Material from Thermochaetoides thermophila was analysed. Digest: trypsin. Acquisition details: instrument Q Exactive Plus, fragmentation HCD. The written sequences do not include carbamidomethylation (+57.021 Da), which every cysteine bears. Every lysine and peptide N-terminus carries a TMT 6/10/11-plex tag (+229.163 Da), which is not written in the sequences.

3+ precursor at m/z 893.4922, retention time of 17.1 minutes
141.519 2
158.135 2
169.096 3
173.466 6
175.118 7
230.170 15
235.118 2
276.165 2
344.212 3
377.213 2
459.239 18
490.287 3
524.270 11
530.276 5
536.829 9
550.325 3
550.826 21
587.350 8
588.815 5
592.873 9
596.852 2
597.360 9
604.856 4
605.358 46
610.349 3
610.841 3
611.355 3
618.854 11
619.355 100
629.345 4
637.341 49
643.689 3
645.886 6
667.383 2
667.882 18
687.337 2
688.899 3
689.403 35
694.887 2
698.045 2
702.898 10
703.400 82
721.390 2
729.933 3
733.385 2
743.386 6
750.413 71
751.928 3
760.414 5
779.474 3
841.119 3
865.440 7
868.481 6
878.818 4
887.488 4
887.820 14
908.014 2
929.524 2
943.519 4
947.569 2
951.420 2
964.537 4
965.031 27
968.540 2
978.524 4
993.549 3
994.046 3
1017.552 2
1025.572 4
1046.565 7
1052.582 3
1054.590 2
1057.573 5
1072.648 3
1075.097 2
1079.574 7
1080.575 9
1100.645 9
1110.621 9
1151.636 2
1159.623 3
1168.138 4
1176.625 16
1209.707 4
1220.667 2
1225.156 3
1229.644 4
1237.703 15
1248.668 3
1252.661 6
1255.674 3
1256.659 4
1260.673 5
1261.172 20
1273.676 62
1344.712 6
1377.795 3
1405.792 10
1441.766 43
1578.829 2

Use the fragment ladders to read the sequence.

The precursor m/z of 893.4922 at charge 3+ translates to a neutral mass of 2677.455 Da.

Reading from the C-terminal end, the y series starts at water plus a proton (19.018):
y1 175.118: +156.100 = R
y2 276.165: +101.047 = T
y3 377.213: +101.048 = T
y5 587.350: +210.137 = possibly L/I + P
y6 750.413: +163.063 = Y
y7 865.440: +115.027 = D
y8 978.524: +113.084 = L/I
y9 1079.574: +101.050 = T
y10 1176.625: +97.051 = P
y11 1273.676: +97.051 = P
y12 1344.712: +71.036 = A
y13 1441.766: +97.054 = P
y14 1578.829: +137.063 = H
Taking the last y ion from MH+ leaves 1099.63 = a gap, left open

b ladder as read from the N-terminus, with a proton (1.007) as the base:
b1 344.212: +343.205 = N with the terminal +229.16
b2 459.239: +115.027 = D
b3 530.276: +71.037 = A
b4 629.345: +99.069 = V
b5 743.386: +114.041 = N
b6 1100.645: +357.259 = K(+229.16)
b7 1237.703: +137.058 = H
b9 1405.792: +168.089 = possibly A + P

Putting the steps together: NDAVNKHPAPPTLDY[210.137]TTR. This is not a full sequence. L stands for leucine or isoleucine, which have the same mass.

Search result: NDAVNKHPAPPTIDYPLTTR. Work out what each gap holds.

PL weighs 210.137, for the gap of 210.137.
Its calculated mass is 2677.459 Da, and the precursor gives 2677.455.

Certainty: confident
Fragment ions: 169.096 is PA internal; 175.118 is y1; 230.170 is cleaved tag; 235.118 is HP internal; 276.165 is y2; 344.212 is b1; 377.213 is y3; 459.239 is b2; 524.270 is PPTID internal; 530.276 is b3; 550.826 is b6²⁺; 587.350 is y5; 588.815 is y10²⁺; 610.349 is b7-H2O²⁺; 610.841 is b7-NH3²⁺; 619.355 is b7²⁺; 629.345 is b4; 637.341 is y11²⁺; 667.882 is b8²⁺; 687.337 is PPTIDY internal; 694.887 is b9-NH3²⁺; 703.400 is b9²⁺; 721.390 is y13²⁺; 733.385 is y6-NH3; 743.386 is b5; 750.413 is y6; 751.928 is b10²⁺; 865.440 is y7; 887.488 is prec-H2O³⁺; 887.820 is prec-NH3³⁺; 965.031 is b14²⁺; 968.540 is y15²⁺; 978.524 is y8; 1025.572 is y16²⁺; 1046.565 is b15²⁺; 1072.648 is a6; 1075.097 is y17²⁺; 1079.574 is y9; 1080.575 is y9 iso1; 1100.645 is b6; 1110.621 is y18²⁺; 1151.636 is b17²⁺; 1159.623 is y19-NH3²⁺; 1168.138 is y19²⁺; 1176.625 is y10; 1209.707 is a7; 1220.667 is b7-NH3; 1237.703 is b7; 1255.674 is y11-H2O; 1256.659 is y11-NH3; 1273.676 is y11; 1344.712 is y12; 1377.795 is a9; 1405.792 is b9; 1441.766 is y13; 1578.829 is y14